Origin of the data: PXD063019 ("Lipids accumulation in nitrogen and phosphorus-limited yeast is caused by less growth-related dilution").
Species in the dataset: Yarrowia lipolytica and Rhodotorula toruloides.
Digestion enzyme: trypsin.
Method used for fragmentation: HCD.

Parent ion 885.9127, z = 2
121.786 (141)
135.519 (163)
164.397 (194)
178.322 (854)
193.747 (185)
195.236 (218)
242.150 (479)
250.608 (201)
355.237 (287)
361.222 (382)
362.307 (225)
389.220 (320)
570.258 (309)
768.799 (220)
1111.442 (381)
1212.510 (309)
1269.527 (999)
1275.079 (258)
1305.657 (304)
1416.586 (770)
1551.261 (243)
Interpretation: AGIIFGTGC[Nethylmaleimide]NAAYMEK
How sure: 90%
Theoretical neutral mass: 1769.8117 Da
Precursor error: -0.5 ppm
Bond coverage: 6 of 15
Neutral mass: 1769.811 Da
Order not fixed by the main ion series: A1-I3, G8-A12, Y13-K16
Ions assigned:
- 570.258: y4
- 1111.442: y9
- 1212.510: y10
- 1269.527: y11
- 1416.586: y12
- 242.150: b3
- 355.237: b4